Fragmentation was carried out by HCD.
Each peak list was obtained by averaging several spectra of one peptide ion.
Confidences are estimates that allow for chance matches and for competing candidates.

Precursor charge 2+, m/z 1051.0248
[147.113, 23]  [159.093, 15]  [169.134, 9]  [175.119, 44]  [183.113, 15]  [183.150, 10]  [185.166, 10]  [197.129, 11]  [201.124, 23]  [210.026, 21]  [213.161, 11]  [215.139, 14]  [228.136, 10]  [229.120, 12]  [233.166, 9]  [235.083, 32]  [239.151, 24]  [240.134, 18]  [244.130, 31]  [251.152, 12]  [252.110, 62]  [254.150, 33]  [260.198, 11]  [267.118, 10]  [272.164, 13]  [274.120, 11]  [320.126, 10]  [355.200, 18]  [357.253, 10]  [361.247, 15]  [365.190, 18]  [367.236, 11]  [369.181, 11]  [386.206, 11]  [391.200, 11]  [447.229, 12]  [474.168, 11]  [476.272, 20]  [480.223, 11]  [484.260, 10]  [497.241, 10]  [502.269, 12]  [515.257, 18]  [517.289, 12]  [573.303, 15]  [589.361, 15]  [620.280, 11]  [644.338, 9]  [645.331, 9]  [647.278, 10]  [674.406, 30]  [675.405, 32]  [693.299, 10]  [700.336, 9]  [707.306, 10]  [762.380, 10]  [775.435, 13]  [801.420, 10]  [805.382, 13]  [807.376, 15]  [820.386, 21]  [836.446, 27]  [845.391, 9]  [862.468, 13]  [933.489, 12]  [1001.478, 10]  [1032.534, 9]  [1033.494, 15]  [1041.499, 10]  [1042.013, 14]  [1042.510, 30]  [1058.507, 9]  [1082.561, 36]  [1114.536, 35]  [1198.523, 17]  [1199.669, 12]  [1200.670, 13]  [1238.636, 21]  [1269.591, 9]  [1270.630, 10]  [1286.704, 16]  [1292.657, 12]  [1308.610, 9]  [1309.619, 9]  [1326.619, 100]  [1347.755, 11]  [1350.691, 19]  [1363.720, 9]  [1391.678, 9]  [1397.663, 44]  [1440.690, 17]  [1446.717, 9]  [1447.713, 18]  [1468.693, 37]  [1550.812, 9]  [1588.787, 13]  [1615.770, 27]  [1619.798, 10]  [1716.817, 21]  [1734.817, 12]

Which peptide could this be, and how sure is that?
- LSALTFAAPDYDRYPC[Carbamidomethyl]LK, probability 99%

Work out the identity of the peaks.
- 147.113: y1
- 260.198: y2
- 517.289: y4
- 836.446: y6
- 1114.536: y8
- 1326.619: y10
- 1397.663: y11
- 1468.693: y12
- 1615.770: y13
- 1716.817: y14
- 201.124: b2
- 272.164: b3
- 775.435: b8
- 1308.610: y10-H2O
- 183.113: b2-H2O
- 254.150: b3-H2O
- 367.236: b4-H2O
- 1042.013: p-H2O 2+
- 1042.510: p-NH3 2+
- 240.134: internal AAP
- 391.200: internal TFAA
- 647.278: internal PDYDR
- 1309.619: y10-H2O M+1